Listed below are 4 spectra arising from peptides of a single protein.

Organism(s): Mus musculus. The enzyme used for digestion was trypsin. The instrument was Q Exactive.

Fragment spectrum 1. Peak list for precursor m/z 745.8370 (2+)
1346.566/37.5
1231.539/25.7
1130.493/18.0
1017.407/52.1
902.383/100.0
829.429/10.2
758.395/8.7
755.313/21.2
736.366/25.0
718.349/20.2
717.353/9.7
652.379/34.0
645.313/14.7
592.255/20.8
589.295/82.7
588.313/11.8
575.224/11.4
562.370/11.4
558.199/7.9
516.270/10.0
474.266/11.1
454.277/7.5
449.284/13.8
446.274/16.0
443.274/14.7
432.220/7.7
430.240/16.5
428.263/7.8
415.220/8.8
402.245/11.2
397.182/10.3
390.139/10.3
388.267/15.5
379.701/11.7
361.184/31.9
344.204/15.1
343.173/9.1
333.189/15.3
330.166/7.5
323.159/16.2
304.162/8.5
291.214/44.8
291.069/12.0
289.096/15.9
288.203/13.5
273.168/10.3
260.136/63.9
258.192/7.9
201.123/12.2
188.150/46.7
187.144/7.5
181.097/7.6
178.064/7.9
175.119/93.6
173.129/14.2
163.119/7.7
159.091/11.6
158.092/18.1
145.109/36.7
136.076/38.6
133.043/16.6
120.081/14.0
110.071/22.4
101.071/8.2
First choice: (itraq4)-DTLDFYC(cam)QER
Posterior probability: 99%
What each peak is:
1346.566/37.5 ?
1231.539/25.7 y9
1130.493/18.0 y8
1017.407/52.1 y7
902.383/100.0 y6
829.429/10.2 ?
758.395/8.7 ?
755.313/21.2 y5
736.366/25.0 b5
718.349/20.2 b5-18
717.353/9.7 ?
652.379/34.0 ?
645.313/14.7 ?
592.255/20.8 y4
589.295/82.7 b4
588.313/11.8 ?
575.224/11.4 y4-17
562.370/11.4 ?
558.199/7.9 ?
516.270/10.0 ?
474.266/11.1 b3
454.277/7.5 ?
449.284/13.8 ?
446.274/16.0 a3
443.274/14.7 ?
432.220/7.7 y3
430.240/16.5 ?
428.263/7.8 ?
415.220/8.8 ?
402.245/11.2 ?
397.182/10.3 ?
390.139/10.3 ?
388.267/15.5 ?
379.701/11.7 ?
361.184/31.9 b2
344.204/15.1 ?
343.173/9.1 b2-18
333.189/15.3 a2
330.166/7.5 int(TLD)
323.159/16.2 ?
304.162/8.5 y2
291.214/44.8 ?
291.069/12.0 ?
289.096/15.9 int(C(cam)Q)
288.203/13.5 ?
273.168/10.3 ?
260.136/63.9 b1
258.192/7.9 ?
201.123/12.2 ?
188.150/46.7 ?
187.144/7.5 ?
181.097/7.6 ?
178.064/7.9 ?
175.119/93.6 y1
173.129/14.2 ?
163.119/7.7 ?
159.091/11.6 ?
158.092/18.1 y1-17
145.109/36.7 intact tag
136.076/38.6 Imm-Y
133.043/16.6 Imm-C(cam)
120.081/14.0 Imm-F
110.071/22.4 ?
101.071/8.2 Imm-Q

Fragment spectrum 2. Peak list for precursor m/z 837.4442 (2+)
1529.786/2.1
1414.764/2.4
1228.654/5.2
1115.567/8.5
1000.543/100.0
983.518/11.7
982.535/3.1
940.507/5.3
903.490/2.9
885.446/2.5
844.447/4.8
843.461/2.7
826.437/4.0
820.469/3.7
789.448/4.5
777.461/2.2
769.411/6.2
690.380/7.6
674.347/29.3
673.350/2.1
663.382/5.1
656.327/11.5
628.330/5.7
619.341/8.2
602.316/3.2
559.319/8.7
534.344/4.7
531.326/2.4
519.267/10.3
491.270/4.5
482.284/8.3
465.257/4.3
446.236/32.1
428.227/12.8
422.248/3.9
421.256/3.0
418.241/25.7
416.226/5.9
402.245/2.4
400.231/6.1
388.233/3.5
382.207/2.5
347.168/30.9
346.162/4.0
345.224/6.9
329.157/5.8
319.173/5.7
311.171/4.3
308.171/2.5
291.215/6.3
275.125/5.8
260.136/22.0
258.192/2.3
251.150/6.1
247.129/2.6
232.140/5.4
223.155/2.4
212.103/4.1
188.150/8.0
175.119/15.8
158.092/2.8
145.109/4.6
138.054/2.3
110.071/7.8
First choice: (itraq4)-DSVLDPNVAHHLGR
Posterior probability: 99%
What each peak is:
1529.786/2.1 ?
1414.764/2.4 y13
1228.654/5.2 y11
1115.567/8.5 y10
1000.543/100.0 y9
983.518/11.7 y9-17
982.535/3.1 ?
940.507/5.3 ?
903.490/2.9 y8
885.446/2.5 b7
844.447/4.8 ?
843.461/2.7 ?
826.437/4.0 ?
820.469/3.7 ?
789.448/4.5 y7
777.461/2.2 ?
769.411/6.2 ?
690.380/7.6 y6
674.347/29.3 b5
673.350/2.1 y6-17
663.382/5.1 ?
656.327/11.5 int(PNVAHH)
628.330/5.7 ?
619.341/8.2 y5
602.316/3.2 y5-17
559.319/8.7 b4
534.344/4.7 ?
531.326/2.4 a4
519.267/10.3 int(PNVAH)
491.270/4.5 ?
482.284/8.3 y4
465.257/4.3 y4-17
446.236/32.1 b3
428.227/12.8 b3-18
422.248/3.9 ?
421.256/3.0 ?
418.241/25.7 a3
416.226/5.9 ?
402.245/2.4 ?
400.231/6.1 ?
388.233/3.5 ?
382.207/2.5 int(PNVA)
347.168/30.9 b2
346.162/4.0 int(AHH)
345.224/6.9 y3
329.157/5.8 b2-18
319.173/5.7 a2
311.171/4.3 int(PNV)
308.171/2.5 int(VAH)
291.215/6.3 ?
275.125/5.8 int(HH)
260.136/22.0 b1
258.192/2.3 ?
251.150/6.1 int(HL)
247.129/2.6 int(HH-28)
232.140/5.4 y2
223.155/2.4 int(HL-28)
212.103/4.1 int(PN)
188.150/8.0 ?
175.119/15.8 y1
158.092/2.8 y1-17
145.109/4.6 intact tag
138.054/2.3 ?
110.071/7.8 Imm-H

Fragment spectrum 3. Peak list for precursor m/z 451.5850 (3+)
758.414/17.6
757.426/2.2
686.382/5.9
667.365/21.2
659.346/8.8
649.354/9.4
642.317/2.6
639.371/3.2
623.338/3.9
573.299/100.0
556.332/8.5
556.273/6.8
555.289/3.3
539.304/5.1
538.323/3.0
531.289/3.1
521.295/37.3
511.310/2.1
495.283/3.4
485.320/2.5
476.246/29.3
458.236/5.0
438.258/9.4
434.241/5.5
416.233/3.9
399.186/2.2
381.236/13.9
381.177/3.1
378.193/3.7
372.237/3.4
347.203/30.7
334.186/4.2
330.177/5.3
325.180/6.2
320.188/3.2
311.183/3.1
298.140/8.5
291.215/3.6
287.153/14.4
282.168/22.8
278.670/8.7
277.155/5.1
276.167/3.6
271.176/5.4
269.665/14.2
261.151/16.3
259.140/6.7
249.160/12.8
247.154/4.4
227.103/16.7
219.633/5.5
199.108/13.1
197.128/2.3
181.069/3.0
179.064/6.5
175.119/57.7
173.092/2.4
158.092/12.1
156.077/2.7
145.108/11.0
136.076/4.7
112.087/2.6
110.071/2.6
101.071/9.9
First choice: (itraq4)-HVGTQLPEATR
Posterior probability: 99%
What each peak is:
758.414/17.6 ?
757.426/2.2 ?
686.382/5.9 y6
667.365/21.2 b5
659.346/8.8 ?
649.354/9.4 b5-18
642.317/2.6 ?
639.371/3.2 a5
623.338/3.9 ?
573.299/100.0 y5
556.332/8.5 ?
556.273/6.8 y5-17
555.289/3.3 y5-18
539.304/5.1 b4
538.323/3.0 ?
531.289/3.1 ?
521.295/37.3 b4-18
511.310/2.1 a4
495.283/3.4 ?
485.320/2.5 ?
476.246/29.3 y4
458.236/5.0 y4-18
438.258/9.4 b3
434.241/5.5 ?
416.233/3.9 ?
399.186/2.2 int(PEAT)
381.236/13.9 b2
381.177/3.1 ?
378.193/3.7 ?
372.237/3.4 ?
347.203/30.7 y3
334.186/4.2 b5^2+
330.177/5.3 y3-17
325.180/6.2 b5-18^2+
320.188/3.2 ?
311.183/3.1 ?
298.140/8.5 int(PEA)
291.215/3.6 ?
287.153/14.4 y5^2+
282.168/22.8 b1
278.670/8.7 ?
277.155/5.1 ?
276.167/3.6 y2
271.176/5.4 ?
269.665/14.2 ?
261.151/16.3 b4-18^2+
259.140/6.7 y2-17
249.160/12.8 ?
247.154/4.4 ?
227.103/16.7 int(PE)
219.633/5.5 b3^2+
199.108/13.1 int(PE-28)
197.128/2.3 ?
181.069/3.0 ?
179.064/6.5 ?
175.119/57.7 y1
173.092/2.4 int(AT)
158.092/12.1 y1-17
156.077/2.7 ?
145.108/11.0 intact tag
136.076/4.7 ?
112.087/2.6 Imm-R-17
110.071/2.6 Imm-H
101.071/9.9 Imm-Q

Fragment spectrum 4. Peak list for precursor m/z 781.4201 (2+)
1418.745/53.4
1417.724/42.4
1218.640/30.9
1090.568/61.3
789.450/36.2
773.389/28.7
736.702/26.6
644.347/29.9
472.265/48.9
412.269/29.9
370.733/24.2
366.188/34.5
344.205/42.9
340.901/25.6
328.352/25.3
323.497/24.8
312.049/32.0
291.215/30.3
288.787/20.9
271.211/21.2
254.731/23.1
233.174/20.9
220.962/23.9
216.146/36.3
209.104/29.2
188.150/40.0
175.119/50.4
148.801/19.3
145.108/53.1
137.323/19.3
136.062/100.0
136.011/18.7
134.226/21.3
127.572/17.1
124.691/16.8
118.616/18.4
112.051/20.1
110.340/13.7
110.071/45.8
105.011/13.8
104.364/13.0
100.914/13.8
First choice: (itraq4)-AQQTAEVVHAHAR
Posterior probability: 98%
What each peak is:
1418.745/53.4 ?
1417.724/42.4 ?
1218.640/30.9 y11
1090.568/61.3 y10
789.450/36.2 y7
773.389/28.7 b6
736.702/26.6 ?
644.347/29.9 b5
472.265/48.9 b3
412.269/29.9 ?
370.733/24.2 ?
366.188/34.5 y3-17
344.205/42.9 b2
340.901/25.6 ?
328.352/25.3 ?
323.497/24.8 ?
312.049/32.0 ?
291.215/30.3 ?
288.787/20.9 ?
271.211/21.2 ?
254.731/23.1 ?
233.174/20.9 ?
220.962/23.9 ?
216.146/36.3 b1
209.104/29.2 ?
188.150/40.0 a1
175.119/50.4 y1
148.801/19.3 ?
145.108/53.1 intact tag
137.323/19.3 ?
136.062/100.0 ?
136.011/18.7 ?
134.226/21.3 ?
127.572/17.1 ?
124.691/16.8 ?
118.616/18.4 ?
112.051/20.1 ?
110.340/13.7 ?
110.071/45.8 Imm-H
105.011/13.8 ?
104.364/13.0 ?
100.914/13.8 ?

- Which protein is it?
  Tektin-like protein 1 (Tektl1, Q9D4K7).

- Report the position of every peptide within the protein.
  DSVLDPNVAHHLGR (51-64), AQQTAEVVHAHAR (119-131), DTLDFYCQER (232-241), HVGTQLPEATR (404-414).

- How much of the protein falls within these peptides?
  Coverage by residue: 48 of 499 (10%).